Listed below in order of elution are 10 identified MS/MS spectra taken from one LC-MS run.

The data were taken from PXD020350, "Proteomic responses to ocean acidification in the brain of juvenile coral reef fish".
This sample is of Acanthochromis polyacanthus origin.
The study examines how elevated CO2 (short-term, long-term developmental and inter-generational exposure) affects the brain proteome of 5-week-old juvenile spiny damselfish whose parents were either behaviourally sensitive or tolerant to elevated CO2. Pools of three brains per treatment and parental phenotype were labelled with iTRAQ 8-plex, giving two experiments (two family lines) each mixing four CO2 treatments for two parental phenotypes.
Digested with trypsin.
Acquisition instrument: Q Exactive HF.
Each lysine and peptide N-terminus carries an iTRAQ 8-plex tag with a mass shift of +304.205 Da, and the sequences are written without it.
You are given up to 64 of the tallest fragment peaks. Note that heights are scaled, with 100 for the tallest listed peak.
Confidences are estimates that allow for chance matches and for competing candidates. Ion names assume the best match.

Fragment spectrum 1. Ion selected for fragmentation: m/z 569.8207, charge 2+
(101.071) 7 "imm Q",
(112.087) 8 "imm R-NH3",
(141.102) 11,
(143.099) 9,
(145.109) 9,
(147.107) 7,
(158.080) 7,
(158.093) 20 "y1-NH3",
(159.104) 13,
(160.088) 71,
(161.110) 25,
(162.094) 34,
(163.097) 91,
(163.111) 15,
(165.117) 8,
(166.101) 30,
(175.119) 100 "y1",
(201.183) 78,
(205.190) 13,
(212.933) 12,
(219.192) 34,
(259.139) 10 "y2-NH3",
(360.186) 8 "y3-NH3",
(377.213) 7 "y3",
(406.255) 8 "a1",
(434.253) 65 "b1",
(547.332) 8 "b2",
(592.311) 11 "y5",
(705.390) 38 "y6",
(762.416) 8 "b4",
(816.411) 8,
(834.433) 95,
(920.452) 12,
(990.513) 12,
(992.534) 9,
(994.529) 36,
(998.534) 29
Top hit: ELSQTTR
Confidence: very likely, 95%
Not ruled out: none close

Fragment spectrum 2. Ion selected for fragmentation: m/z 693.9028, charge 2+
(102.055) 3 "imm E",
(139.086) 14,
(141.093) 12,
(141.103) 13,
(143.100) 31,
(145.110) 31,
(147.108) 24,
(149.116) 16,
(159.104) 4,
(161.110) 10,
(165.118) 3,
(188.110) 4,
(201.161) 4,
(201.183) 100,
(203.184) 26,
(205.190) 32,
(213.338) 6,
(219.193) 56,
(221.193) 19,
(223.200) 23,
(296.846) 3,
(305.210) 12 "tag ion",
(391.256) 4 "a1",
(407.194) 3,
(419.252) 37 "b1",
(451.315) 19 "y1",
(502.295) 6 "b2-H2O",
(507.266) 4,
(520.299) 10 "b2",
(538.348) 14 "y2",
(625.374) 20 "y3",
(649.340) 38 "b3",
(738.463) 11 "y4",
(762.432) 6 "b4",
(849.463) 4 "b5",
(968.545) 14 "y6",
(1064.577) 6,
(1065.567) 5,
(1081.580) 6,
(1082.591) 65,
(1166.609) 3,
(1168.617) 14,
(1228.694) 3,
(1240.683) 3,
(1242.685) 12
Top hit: NTEISSK
Confidence: near certain, 99%
Not ruled out: none close

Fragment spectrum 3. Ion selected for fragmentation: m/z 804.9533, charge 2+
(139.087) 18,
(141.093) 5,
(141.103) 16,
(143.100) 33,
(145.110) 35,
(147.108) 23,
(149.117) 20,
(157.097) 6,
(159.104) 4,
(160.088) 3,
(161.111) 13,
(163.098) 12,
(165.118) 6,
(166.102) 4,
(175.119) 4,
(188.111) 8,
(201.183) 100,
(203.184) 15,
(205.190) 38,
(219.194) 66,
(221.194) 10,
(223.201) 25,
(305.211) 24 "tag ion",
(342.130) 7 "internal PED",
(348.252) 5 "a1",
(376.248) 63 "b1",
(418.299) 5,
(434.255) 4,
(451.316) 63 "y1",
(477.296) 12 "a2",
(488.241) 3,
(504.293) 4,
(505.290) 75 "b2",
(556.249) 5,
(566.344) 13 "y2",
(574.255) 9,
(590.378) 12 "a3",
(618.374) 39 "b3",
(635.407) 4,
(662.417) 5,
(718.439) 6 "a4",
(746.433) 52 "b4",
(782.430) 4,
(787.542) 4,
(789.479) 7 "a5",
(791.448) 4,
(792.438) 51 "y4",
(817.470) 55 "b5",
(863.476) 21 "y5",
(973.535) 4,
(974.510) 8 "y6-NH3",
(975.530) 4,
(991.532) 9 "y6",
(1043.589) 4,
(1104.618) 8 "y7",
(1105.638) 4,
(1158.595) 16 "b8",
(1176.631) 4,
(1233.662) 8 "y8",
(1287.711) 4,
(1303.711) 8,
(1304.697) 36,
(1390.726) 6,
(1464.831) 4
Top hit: AEIQAPEDK
Confidence: near certain, 99%
Not ruled out: none close

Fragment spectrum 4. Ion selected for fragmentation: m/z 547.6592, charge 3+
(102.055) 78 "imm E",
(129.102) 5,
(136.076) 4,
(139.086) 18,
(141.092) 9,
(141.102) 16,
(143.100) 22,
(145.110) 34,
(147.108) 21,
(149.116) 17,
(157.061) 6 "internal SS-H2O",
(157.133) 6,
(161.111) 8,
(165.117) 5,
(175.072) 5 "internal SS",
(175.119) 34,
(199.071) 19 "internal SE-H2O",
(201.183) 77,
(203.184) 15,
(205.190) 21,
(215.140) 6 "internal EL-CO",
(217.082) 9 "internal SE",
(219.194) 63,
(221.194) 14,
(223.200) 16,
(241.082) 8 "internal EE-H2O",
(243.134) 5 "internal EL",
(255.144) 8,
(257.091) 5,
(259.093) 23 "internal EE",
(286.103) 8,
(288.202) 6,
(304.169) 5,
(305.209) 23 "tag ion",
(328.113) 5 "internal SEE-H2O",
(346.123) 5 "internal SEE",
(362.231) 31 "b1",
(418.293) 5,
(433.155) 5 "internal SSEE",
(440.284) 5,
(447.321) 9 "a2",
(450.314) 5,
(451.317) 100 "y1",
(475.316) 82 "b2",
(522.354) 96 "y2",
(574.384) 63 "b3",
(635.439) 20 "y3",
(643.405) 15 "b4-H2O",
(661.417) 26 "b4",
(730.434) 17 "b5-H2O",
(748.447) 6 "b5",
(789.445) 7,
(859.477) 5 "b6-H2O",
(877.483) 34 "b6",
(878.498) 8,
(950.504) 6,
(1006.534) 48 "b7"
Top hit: GLVSSEELAK
Confidence: near certain, 99%
Not ruled out: none close

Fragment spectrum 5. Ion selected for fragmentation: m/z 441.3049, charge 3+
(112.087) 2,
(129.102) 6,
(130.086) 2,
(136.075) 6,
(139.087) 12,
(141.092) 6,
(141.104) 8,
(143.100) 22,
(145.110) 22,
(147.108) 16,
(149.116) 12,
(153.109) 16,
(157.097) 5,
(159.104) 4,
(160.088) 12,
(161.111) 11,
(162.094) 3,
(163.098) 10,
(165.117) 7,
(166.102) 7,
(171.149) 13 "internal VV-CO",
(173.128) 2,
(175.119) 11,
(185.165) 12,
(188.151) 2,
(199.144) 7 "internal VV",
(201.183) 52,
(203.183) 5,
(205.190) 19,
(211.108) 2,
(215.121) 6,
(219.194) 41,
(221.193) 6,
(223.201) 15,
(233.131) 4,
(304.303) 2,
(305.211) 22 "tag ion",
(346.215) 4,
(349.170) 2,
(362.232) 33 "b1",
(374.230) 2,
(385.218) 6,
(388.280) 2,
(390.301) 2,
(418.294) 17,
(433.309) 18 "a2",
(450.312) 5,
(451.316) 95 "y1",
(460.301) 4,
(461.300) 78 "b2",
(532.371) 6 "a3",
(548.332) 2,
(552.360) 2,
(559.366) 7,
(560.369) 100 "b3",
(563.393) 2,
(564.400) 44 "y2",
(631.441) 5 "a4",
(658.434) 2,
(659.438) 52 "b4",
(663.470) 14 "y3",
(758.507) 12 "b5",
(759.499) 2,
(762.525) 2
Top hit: GVVVVLK
Confidence: near certain, 99%
Not ruled out: none close

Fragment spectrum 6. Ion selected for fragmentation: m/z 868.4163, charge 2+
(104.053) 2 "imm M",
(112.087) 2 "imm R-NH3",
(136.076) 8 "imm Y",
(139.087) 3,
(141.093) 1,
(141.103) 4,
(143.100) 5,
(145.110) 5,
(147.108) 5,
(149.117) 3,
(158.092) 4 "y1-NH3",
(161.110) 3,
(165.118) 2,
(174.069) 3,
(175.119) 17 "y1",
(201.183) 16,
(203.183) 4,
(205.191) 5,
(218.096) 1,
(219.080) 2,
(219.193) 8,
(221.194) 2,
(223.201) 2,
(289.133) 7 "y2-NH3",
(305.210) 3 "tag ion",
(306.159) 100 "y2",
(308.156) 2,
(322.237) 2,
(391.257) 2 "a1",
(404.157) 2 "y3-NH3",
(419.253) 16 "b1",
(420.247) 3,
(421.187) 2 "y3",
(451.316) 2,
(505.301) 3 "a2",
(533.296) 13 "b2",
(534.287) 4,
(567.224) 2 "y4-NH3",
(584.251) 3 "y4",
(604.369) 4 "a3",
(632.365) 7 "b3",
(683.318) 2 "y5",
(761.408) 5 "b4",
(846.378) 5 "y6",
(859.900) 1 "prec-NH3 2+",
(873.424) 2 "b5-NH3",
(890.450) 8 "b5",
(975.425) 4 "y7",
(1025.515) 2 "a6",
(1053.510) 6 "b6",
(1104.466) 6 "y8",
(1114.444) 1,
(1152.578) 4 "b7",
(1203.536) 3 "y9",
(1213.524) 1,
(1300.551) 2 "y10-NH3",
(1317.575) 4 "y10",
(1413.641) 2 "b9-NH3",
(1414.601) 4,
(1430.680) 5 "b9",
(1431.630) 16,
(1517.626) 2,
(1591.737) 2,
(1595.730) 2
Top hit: NNVEEYVYDMR
Confidence: near certain, 99%
Not ruled out: none close

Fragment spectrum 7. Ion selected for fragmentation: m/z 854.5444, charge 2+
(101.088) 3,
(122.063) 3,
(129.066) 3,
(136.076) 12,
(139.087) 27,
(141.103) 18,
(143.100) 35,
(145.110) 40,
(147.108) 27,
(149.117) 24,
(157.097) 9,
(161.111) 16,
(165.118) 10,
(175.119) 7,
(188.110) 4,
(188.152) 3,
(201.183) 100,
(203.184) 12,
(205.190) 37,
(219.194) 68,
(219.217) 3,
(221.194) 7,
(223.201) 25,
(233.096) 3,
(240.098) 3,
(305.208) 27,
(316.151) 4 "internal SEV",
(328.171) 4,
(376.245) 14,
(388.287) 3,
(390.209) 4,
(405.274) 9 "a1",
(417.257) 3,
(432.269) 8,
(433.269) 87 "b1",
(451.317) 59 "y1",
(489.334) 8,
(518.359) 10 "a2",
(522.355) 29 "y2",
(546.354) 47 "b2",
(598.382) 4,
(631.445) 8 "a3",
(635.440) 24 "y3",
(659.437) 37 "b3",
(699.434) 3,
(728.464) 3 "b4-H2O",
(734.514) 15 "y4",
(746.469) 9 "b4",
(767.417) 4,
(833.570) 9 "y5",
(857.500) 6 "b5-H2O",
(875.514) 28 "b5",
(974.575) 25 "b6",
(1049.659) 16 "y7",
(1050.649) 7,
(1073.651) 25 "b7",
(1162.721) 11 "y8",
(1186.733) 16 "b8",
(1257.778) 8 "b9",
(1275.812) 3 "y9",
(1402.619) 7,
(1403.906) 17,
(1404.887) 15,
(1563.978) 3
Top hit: QLISEVVLAK
Confidence: near certain, 99%
Not ruled out: none close

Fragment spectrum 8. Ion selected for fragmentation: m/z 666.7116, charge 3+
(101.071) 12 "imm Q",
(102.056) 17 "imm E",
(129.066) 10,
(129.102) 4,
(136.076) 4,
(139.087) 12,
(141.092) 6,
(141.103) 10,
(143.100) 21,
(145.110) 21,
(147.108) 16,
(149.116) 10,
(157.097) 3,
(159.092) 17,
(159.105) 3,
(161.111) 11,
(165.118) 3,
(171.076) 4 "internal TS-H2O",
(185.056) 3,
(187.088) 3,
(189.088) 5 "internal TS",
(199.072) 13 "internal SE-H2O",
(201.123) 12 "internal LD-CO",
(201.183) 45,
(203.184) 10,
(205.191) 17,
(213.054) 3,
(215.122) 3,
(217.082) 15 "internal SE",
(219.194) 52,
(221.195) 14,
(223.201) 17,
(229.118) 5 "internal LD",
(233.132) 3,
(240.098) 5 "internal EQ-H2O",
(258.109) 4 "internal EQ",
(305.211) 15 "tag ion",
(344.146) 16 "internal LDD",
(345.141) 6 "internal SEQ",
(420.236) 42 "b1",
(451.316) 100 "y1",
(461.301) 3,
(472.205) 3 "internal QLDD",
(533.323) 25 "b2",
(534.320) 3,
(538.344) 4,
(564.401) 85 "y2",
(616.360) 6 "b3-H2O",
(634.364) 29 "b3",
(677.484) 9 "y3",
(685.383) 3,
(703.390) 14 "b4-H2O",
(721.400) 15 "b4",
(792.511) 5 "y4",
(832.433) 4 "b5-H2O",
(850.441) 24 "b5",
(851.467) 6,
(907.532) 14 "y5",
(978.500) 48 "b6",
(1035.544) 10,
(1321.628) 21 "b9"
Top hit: DLTSEQLDDILK
Confidence: near certain, 99%
Not ruled out: none close

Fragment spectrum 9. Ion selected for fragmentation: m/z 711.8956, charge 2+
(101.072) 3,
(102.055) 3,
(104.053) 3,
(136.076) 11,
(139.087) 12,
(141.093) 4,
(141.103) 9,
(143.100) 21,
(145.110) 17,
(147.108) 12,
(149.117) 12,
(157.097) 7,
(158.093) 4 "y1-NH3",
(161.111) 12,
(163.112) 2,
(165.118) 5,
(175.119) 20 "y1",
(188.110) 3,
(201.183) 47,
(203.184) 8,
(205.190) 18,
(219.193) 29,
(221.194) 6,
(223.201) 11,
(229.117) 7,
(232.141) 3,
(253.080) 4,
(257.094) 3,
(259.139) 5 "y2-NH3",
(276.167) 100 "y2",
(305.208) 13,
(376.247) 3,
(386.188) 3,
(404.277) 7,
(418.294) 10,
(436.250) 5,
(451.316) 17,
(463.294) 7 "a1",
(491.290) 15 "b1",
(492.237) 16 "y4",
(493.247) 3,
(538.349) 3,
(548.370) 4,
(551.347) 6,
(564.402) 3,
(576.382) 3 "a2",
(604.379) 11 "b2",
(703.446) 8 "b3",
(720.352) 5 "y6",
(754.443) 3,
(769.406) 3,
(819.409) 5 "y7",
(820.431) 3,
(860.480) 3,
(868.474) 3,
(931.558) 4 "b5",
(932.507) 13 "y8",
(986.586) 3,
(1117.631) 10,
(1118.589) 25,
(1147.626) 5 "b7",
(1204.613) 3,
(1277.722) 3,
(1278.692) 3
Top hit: WLVLDTDTR
Confidence: near certain, 99%
Not ruled out: none close

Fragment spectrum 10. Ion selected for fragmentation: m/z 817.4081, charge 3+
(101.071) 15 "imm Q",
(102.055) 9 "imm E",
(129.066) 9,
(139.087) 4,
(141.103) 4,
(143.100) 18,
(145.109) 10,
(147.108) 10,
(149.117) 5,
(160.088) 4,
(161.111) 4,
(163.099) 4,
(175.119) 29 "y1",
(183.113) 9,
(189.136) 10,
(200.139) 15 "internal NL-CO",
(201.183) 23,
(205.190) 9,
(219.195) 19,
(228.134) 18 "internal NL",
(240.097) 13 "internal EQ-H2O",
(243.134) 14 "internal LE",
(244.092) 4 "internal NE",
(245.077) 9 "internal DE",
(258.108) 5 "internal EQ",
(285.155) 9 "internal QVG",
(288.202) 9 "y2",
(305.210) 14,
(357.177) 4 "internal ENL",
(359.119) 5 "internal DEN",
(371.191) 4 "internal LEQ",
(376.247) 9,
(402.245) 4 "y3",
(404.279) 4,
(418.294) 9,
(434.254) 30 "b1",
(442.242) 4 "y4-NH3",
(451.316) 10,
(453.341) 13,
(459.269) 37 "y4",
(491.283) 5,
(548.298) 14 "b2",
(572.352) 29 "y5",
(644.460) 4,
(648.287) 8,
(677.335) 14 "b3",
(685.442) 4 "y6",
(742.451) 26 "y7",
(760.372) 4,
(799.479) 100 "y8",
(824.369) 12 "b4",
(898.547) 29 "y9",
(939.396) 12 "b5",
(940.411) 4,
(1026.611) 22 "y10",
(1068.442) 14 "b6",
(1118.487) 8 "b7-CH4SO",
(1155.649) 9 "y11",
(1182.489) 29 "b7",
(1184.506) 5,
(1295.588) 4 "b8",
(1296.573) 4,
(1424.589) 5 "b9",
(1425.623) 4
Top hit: ENEM[Oxidation]DENLEQVGGIIGNLR
Confidence: near certain, 99%
Not ruled out: none close